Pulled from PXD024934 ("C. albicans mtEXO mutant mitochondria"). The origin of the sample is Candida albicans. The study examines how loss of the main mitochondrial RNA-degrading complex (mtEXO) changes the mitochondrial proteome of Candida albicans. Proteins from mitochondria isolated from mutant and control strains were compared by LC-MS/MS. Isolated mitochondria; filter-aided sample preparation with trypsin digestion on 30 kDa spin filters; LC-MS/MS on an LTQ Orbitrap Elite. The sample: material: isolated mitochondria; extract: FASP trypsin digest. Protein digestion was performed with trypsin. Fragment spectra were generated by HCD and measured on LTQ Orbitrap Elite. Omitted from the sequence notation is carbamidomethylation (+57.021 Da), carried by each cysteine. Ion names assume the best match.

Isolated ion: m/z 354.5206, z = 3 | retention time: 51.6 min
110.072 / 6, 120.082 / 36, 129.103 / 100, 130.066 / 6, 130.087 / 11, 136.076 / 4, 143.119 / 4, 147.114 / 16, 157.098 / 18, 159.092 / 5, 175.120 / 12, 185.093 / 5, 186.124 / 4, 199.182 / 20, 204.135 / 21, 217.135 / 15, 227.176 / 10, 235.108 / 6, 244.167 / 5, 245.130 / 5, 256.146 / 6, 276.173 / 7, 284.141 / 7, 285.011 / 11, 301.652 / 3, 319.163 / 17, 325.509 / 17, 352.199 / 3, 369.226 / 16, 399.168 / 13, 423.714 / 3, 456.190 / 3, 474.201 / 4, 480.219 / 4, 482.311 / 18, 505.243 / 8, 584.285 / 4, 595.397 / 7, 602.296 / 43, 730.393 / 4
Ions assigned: 147.114 [y1]; 204.135 [y2]; 319.163 [y3]; 505.243 [y4]; 602.296 [y5]; 301.652 [y5 2+]; 730.393 [y6]; 325.509 [y8 3+]; 185.093 [b2]; 129.103 [y1-H2O]; 130.087 [y1-NH3]; 186.124 [y2-H2O]; 584.285 [y5-H2O]; 157.098 [a2]; 399.168 [PWD internal]; 456.190 [PWDG internal]; 120.082 [imm. F]; 159.092 [imm. W]
What it could be:
1. SPFKPWDGK, 0.99
Matched intensity: 65%
Bonds covered: 8 of 8
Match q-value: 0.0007
Source protein: Aconitate hydratase, mitochondrial (ACO1, P82611)
Position in protein: 567-575
Protein's organism: Candida albicans
Residues the ladder does not order: none